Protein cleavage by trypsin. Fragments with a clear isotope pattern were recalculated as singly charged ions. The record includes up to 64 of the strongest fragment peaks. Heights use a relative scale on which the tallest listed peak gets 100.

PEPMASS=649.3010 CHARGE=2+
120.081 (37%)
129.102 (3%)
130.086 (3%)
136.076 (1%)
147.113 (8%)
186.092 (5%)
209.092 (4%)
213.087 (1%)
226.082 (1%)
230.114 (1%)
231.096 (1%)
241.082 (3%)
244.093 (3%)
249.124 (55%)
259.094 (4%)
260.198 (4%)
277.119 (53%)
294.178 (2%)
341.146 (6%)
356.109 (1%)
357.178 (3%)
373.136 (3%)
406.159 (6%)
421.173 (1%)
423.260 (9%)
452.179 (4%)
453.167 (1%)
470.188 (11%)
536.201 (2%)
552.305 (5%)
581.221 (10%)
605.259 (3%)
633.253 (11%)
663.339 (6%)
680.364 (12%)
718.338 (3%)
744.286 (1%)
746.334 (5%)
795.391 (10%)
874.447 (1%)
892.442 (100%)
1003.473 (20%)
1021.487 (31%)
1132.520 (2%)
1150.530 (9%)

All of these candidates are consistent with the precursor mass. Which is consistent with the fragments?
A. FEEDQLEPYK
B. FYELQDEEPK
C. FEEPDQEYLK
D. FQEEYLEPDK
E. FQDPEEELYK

Answer: C (FEEPDQEYLK). b and y ion matches: 6 for A, 2 for B, 11 for C, 2 for D and 4 for E.

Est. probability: 99%
Identified fragments: 147.113 [y1 +K]; 260.198 [y2 +L]; 423.260 [y3 +Y]; 552.305 [y4 +E]; 680.364 [y5 +Q]; 795.391 [y6 +D]; 892.442 [y7 +P]; 1021.487 [y8 +E]; 1150.530 [y9 +E]; 277.119 [b2 +FE]; 406.159 [b3 +E]; 129.102 [y1-H2O]; 130.086 [y1-NH3]; 663.339 [y5-NH3]; 1003.473 [y8-H2O]; 1132.520 [y9-H2O]; 249.124 [a2]; 213.087 [int(PD)]; 231.096 [int(EE-CO)]; 241.082 [int(EE-H2O)]; 244.093 [int(DQ)]; 259.094 [int(EE)]; 341.146 [int(PDQ)]; 373.136 [int(DQE)]; 421.173 [int(QEY)]; 470.188 [int(EPDQ)]; 536.201 [int(DQEY)]; 633.253 [int(PDQEY)]; 746.334 [int(PDQEYL)]; 120.081 [immonium F]; 136.076 [immonium Y]